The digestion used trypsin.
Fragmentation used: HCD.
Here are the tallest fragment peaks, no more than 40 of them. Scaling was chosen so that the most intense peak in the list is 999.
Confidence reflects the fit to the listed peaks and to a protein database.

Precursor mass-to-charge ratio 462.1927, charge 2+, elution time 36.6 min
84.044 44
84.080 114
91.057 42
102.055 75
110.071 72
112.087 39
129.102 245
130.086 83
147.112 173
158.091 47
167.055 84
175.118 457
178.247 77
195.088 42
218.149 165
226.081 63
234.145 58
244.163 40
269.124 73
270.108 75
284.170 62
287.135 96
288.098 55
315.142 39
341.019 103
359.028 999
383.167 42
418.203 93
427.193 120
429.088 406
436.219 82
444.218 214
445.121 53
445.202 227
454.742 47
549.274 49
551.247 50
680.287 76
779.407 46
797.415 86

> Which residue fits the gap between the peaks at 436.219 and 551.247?
Spacing 115.028 -> aspartate (D), residue mass 115.027.

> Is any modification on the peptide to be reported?
None to report.

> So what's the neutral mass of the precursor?
The value is 922.371 Da, the product of (m/z − 1.00728) and 2.

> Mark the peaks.
147.11 is y1 +K, 218.15 is y2 +A, 436.22 is y4 +SM, 551.25 is y5 +D, 680.29 is y6 +E, 129.10 is y1-H2O, 130.09 is y1-NH3, 226.08 is b2-H2O, 102.06 is a1, 84.04 is imm. E-H2O, 84.08 is imm. K-NH3

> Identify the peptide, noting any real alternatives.
ENEDSMAK, 99%

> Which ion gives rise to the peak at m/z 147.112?
Identity of m/z 147.112: y1 - the last residue (K), charge 1+.

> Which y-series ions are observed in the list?
y1, y2, y4, y5 and y6.